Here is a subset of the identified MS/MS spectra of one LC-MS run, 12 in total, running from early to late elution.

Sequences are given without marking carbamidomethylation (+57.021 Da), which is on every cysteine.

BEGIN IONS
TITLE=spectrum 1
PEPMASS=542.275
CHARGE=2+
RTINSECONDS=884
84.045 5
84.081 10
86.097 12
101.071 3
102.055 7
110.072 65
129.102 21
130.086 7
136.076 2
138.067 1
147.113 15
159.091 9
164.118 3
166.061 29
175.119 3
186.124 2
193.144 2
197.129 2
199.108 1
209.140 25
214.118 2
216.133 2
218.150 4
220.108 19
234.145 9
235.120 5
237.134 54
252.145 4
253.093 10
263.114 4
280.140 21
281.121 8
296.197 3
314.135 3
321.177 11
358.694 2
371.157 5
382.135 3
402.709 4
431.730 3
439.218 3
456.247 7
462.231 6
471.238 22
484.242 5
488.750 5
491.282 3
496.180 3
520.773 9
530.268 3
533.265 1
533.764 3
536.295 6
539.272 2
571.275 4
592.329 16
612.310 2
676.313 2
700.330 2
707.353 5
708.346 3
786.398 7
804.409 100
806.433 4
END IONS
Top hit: [+43.0058]-VHPDTGISSK
Certainty: 99%
Modified residues: carbamylation on the N-terminus | Precursor neutral mass: 1082.535 Da
Labelled peaks: 84.08 immonium K-NH3, 86.10 immonium L/I, 110.07 immonium H, 129.10 y1-H2O, 130.09 y1-NH3, 147.11 y1, 216.13 y2-H2O, 234.15 y2, 235.12 internal HP, 252.15 a2, 280.14 b2, 314.14 internal PDT, 321.18 y3, 371.16 internal PDTG, 402.71 y8++, 462.23 y9-H2O++, 471.24 y9++, 484.24 internal PDTGI, 491.28 y5, 533.27 precursor-H2O++, 533.76 precursor-NH3++, 571.28 internal PDTGIS, 592.33 y6, 707.35 y7, 786.40 y8-H2O, 804.41 y8

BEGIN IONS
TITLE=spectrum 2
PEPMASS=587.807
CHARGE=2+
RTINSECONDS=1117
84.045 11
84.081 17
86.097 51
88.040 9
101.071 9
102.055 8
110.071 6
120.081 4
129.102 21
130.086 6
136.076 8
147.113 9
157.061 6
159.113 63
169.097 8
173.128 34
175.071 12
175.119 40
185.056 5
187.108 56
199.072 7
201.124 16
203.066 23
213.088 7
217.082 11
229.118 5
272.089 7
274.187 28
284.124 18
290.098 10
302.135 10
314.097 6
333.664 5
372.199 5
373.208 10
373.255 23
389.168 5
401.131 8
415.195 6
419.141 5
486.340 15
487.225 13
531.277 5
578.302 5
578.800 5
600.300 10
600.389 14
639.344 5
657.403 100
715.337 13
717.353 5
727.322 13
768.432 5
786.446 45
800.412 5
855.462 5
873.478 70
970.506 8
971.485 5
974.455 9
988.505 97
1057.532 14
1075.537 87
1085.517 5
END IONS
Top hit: VSDSEGNLVVR
Certainty: 99%
Modified residues: none | Precursor neutral mass: 1173.599 Da
Labelled peaks: 84.05 immonium E-H2O, 86.10 immonium L/I, 88.04 immonium D, 102.06 immonium E, 159.11 a2, 169.10 b2-H2O, 175.07 internal SD-CO, 175.12 y1, 185.06 internal SD-H2O, 187.11 b2, 199.07 internal SE-H2O, 203.07 internal SD, 217.08 internal SE, 272.09 internal SDS-H2O, 274.19 y2, 284.12 b3-H2O, 290.10 internal SDS, 302.14 b3, 373.26 y3, 389.17 b4, 419.14 internal SDSE, 486.34 y4, 578.80 precursor-H2O++, 657.40 y6, 768.43 y7-H2O, 786.45 y7, 855.46 y8-H2O, 873.48 y8, 971.49 y9-NH3, 988.51 y9, 1057.53 y10-H2O, 1075.54 y10

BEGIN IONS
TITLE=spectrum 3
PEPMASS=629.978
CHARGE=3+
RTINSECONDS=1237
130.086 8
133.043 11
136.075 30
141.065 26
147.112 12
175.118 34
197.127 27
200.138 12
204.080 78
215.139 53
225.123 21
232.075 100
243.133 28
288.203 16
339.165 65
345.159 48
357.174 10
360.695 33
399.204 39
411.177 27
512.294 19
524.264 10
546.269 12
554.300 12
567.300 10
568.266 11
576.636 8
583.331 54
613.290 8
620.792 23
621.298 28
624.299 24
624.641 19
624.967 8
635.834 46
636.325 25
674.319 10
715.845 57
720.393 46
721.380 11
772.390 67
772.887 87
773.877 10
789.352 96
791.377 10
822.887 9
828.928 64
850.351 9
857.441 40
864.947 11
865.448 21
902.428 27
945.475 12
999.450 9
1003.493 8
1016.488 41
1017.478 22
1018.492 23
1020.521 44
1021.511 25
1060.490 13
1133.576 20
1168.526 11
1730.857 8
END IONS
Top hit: CAILCHIYHHALHSR
Certainty: 99%
Modified residues: only the fixed ones | Precursor neutral mass: 1886.912 Da
Labelled peaks: 133.04 a1, 136.08 immonium Y, 175.12 y1, 204.08 a2, 232.08 b2, 345.16 b3, 360.70 y6++, 399.20 y3, 411.18 internal LCH, 512.29 y4, 524.26 internal ILCH, 567.30 y9++, 576.64 y14+++, 583.33 y5, 624.30 precursor-NH3+++, 635.83 y10++, 715.85 y11++, 720.39 y6, 772.39 y12++, 772.89 y12++ M+1, 828.93 y13++, 857.44 y7, 1003.49 y8-NH3, 1020.52 y8, 1133.58 y9, 1168.53 b9

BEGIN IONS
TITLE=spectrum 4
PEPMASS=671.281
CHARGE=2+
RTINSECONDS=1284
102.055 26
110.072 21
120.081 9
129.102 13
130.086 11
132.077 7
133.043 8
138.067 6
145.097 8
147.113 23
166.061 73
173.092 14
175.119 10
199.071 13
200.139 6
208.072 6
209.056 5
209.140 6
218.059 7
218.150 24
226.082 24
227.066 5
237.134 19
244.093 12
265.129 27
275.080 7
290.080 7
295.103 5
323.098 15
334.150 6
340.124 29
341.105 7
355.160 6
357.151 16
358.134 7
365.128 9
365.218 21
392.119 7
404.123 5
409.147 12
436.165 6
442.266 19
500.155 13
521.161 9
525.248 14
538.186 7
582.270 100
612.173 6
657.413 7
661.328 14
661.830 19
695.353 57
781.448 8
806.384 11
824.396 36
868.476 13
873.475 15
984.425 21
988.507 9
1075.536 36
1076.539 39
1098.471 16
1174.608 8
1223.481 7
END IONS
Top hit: ENNCEIGCFAK
Certainty: 99%
Modified residues: only the fixed ones | Precursor neutral mass: 1340.547 Da
Labelled peaks: 102.06 a1, 120.08 immonium F, 129.10 y1-H2O, 130.09 y1-NH3, 133.04 immonium C(cam), 147.11 y1, 200.14 y2-H2O, 218.06 internal GC, 218.15 y2, 226.08 b2-H2O, 227.07 b2-NH3, 244.09 b2, 275.08 internal NC, 290.08 internal CE, 340.12 b3-H2O, 341.11 b3-NH3, 358.13 b3, 365.13 internal GCF, 365.22 y3, 404.12 internal NCE, 436.17 internal GCFA, 500.16 b4-H2O, 525.25 y4, 582.27 y5, 695.35 y6, 806.38 y7-H2O, 824.40 y7, 984.43 y8, 1098.47 y9

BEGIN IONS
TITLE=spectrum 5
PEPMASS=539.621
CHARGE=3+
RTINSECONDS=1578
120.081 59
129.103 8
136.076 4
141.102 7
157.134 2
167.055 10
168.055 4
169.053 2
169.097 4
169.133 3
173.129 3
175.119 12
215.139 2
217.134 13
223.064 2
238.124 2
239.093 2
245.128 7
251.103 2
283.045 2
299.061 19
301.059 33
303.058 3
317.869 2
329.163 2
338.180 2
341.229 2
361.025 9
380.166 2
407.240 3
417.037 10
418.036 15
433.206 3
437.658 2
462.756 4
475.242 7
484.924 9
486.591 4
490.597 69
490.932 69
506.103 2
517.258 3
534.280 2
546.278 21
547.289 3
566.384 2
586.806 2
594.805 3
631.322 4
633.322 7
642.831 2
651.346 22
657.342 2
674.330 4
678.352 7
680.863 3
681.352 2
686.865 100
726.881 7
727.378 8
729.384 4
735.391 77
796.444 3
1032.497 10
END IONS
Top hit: FPALRPGGFQAHYR
Certainty: 99%
Modified residues: none | Precursor neutral mass: 1615.841 Da
Labelled peaks: 120.08 immonium F, 136.08 immonium Y, 141.10 internal PA-CO, 169.10 internal PA, 175.12 y1, 217.13 a2, 238.12 y3++, 245.13 b2, 329.16 y5-NH3++, 338.18 y2, 341.23 internal ALR, 475.24 y3, 490.60 y13+++, 490.93 y13+++ M+1, 546.28 y4, 594.81 y10++, 642.83 y11-NH3++, 651.35 y11++, 674.33 y5, 678.35 y12-NH3++, 686.87 y12++, 726.88 y13-NH3++, 727.38 y13-NH3++ M+1, 735.39 y13++, 796.44 b8, 1032.50 y9

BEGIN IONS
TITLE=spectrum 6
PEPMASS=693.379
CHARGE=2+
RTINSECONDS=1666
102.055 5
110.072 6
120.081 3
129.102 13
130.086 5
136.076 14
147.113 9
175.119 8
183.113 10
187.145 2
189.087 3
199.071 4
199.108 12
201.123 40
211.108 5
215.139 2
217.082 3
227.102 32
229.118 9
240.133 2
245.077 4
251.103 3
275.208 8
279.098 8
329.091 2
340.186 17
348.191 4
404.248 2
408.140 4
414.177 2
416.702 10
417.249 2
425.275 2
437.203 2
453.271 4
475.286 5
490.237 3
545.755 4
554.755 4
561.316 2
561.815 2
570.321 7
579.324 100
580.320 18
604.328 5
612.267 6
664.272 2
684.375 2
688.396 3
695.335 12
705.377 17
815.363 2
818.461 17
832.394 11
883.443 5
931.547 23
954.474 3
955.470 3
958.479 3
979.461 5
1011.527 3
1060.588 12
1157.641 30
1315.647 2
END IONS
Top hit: EVPELLTEAEKK
Certainty: 99%
Modified residues: none | Precursor neutral mass: 1384.743 Da
Labelled peaks: 102.06 a1, 129.10 y1-H2O, 130.09 y1-NH3, 147.11 y1, 187.15 internal LT-CO, 199.11 internal PE-CO, 201.12 a2, 211.11 b2-H2O, 215.14 internal LT, 227.10 internal PE, 229.12 b2, 275.21 y2, 340.19 internal PEL, 404.25 y3, 437.20 b4-H2O, 453.27 internal PELL, 475.29 y4, 570.32 y10-H2O++, 579.32 y10++, 604.33 y5, 684.38 precursor-H2O++, 705.38 y6, 818.46 y7, 931.55 y8, 1060.59 y9, 1157.64 y10

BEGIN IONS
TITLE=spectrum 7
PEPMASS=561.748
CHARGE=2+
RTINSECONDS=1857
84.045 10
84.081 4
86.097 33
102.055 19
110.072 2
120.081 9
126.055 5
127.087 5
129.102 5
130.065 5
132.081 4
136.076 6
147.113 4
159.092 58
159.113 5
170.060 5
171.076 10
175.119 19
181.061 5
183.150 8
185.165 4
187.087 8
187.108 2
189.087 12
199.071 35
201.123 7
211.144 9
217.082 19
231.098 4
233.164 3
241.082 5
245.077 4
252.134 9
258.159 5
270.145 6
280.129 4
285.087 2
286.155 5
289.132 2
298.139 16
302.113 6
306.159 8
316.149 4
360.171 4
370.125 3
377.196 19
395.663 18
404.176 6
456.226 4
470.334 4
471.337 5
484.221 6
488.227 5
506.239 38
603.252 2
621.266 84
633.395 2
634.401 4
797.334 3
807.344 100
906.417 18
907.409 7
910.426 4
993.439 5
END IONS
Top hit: ESVWDEAMR
Certainty: 99%
Modified residues: none | Precursor neutral mass: 1121.481 Da
Labelled peaks: 84.05 immonium E-H2O, 102.06 a1, 159.09 immonium W, 159.11 internal SV-CO, 175.12 y1, 187.11 internal SV, 189.09 a2, 199.07 b2-H2O, 217.08 b2, 245.08 internal DE, 258.16 internal VW-CO, 286.16 internal VW, 289.13 y2-NH3, 298.14 b3-H2O, 302.11 internal WD, 306.16 y2, 316.15 b3, 360.17 y3-NH3, 377.20 y3, 395.66 y6-NH3++, 404.18 y6++, 484.22 b4-H2O, 488.23 y4-H2O, 506.24 y4, 603.25 y5-H2O, 621.27 y5, 807.34 y6, 906.42 y7, 993.44 y8

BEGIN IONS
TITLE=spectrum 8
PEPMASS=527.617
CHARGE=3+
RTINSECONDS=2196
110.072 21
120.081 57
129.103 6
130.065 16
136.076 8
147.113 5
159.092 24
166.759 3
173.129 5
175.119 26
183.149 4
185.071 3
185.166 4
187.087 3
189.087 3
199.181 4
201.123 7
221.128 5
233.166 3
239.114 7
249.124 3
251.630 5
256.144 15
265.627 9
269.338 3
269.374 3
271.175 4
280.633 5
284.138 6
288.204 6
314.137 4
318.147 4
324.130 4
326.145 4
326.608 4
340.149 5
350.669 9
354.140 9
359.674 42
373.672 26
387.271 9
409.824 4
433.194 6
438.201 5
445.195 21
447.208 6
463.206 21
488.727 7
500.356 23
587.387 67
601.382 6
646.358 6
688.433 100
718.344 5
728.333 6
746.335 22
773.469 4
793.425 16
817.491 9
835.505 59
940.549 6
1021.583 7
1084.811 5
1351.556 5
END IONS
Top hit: HTHSPWFTSLVLR
Certainty: 99%
Modified residues: none | Precursor neutral mass: 1579.829 Da
Labelled peaks: 110.07 immonium H, 120.08 immonium F, 159.09 immonium W, 173.13 internal SL-CO, 175.12 y1, 189.09 internal TS, 201.12 internal SL, 221.13 internal FT-CO, 239.11 b2, 249.12 internal FT, 256.14 internal PW-CO, 271.18 y2-NH3, 280.63 b5++, 284.14 internal PW, 288.20 y2, 326.15 internal THS, 373.67 b6++, 387.27 y3, 438.20 b7-H2O++, 445.20 b4-H2O, 447.21 b7++, 463.21 b4, 488.73 b8-H2O++, 500.36 y4, 587.39 y5, 688.43 y6, 718.34 a6, 728.33 b6-H2O, 746.34 b6, 817.49 y7-H2O, 835.51 y7, 1021.58 y8

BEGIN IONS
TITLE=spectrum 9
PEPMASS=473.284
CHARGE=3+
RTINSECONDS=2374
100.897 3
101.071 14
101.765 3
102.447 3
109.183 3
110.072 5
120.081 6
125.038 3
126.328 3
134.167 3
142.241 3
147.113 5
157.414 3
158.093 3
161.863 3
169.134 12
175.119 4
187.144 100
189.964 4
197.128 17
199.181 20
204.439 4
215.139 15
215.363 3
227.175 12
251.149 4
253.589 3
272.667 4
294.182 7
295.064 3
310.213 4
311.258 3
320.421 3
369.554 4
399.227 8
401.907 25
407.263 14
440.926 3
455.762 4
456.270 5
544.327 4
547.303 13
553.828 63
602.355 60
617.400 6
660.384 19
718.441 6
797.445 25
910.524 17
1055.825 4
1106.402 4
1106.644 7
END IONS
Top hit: TLPPVLHLQLMR
Certainty: 99%
Modified residues: none | Precursor neutral mass: 1416.830 Da
Labelled peaks: 101.07 immonium Q, 110.07 immonium H, 158.09 y1-NH3, 175.12 y1, 187.14 a2, 197.13 b2-H2O, 215.14 b2, 251.15 internal LH, 294.18 b3-H2O, 310.21 internal PVL, 369.55 y9+++, 399.23 y6++, 401.91 y10+++, 407.26 internal LPPV, 455.76 y7++, 544.33 internal PPVLH, 547.30 y4, 553.83 y9++, 602.36 y10++, 660.38 y5, 797.45 y6, 910.52 y7, 1106.64 y9

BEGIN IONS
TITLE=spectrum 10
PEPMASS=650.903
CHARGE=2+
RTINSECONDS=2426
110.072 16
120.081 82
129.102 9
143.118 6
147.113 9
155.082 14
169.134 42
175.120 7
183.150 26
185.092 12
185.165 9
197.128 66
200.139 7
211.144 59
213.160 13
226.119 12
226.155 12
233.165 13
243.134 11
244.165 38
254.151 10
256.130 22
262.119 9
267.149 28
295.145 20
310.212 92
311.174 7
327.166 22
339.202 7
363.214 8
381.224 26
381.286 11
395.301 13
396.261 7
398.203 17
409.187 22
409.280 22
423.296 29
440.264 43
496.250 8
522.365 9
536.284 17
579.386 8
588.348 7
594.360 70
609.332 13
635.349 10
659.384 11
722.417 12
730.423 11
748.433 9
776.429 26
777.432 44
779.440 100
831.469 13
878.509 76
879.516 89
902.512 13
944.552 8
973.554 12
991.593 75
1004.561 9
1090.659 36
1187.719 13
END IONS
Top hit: IPVLVGLLDHPK
Certainty: 99%
Modified residues: none | Precursor neutral mass: 1299.791 Da
Labelled peaks: 110.07 immonium H, 129.10 y1-H2O, 147.11 y1, 169.13 internal PV-CO, 183.15 a2, 185.17 internal VL-CO, 197.13 internal PV, 211.14 b2, 213.16 internal VL, 226.16 y2-H2O, 244.17 y2, 310.21 b3, 363.21 y3-H2O, 381.22 y3, 395.30 a4, 409.28 internal PVLV, 423.30 b4, 496.25 y4, 522.37 b5, 579.39 b6, 594.36 y11++, 609.33 y5, 722.42 y6, 779.44 y7, 878.51 y8, 991.59 y9, 1090.66 y10, 1187.72 y11

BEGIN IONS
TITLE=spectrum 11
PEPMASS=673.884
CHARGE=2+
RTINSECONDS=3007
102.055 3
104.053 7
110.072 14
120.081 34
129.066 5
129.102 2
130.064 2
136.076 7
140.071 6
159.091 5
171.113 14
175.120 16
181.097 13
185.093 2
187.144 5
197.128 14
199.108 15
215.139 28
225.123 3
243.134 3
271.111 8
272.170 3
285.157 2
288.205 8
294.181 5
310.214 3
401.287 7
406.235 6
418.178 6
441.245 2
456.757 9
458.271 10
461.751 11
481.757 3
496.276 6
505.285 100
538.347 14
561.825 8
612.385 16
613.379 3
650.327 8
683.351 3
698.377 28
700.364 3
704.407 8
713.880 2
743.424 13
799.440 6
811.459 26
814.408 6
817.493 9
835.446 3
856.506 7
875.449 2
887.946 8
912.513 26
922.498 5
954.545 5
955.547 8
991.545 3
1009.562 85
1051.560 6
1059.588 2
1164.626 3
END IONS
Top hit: [-17.0265]-QIIPTLCHLLR
Certainty: 99%
Modified residues: cyclisation to pyroglutamate on the N-terminus | Precursor neutral mass: 1345.753 Da
Labelled peaks: 110.07 immonium H, 171.11 internal PT-CO, 175.12 y1, 181.10 internal PT-H2O, 187.14 internal TL-CO, 197.13 a2, 199.11 internal PT, 215.14 internal TL, 225.12 b2, 288.21 y2, 310.21 a3, 401.29 y3, 406.24 y6++, 456.76 y7++, 496.28 y8-H2O++, 505.29 y8++, 538.35 y4, 561.83 y9++, 698.38 y5, 811.46 y6, 912.51 y7, 991.55 y8-H2O, 1009.56 y8

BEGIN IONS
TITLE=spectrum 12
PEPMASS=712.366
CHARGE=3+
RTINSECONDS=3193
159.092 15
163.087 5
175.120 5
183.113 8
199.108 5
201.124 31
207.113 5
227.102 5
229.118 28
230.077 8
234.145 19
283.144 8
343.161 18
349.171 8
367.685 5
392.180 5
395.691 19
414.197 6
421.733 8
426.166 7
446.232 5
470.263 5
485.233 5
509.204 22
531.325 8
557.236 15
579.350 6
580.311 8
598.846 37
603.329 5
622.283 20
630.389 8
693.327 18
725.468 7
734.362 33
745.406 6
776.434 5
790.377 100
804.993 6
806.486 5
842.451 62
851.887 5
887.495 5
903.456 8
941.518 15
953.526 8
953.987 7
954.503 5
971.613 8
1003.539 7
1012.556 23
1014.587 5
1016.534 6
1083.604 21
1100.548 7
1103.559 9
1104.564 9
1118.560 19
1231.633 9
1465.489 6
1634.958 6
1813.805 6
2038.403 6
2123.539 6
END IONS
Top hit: [+43.0058]-LDYFLLSHSLLPALCDSK
Certainty: 99%
Modified residues: carbamylation on the N-terminus | Precursor neutral mass: 2134.076 Da
Labelled peaks: 234.15 y2, 349.17 y3, 395.69 y7++, 426.17 internal DYF, 509.20 y4, 557.24 internal PALCD, 622.28 y5, 693.33 y6, 790.38 y7, 842.45 y15-NH3++, 903.46 y8, 1016.53 y9, 1103.56 y10, 1104.56 y10 M+1

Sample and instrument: The sample material stems from Homo sapiens. Recorded for this sample: run type: fraction series; strain: Hep3B; material: cells; health: hepatocellular carcinoma; method: Q Exactive, data-dependent LC-MS/MS; fraction: fraction 20. The fragmentation method was HCD.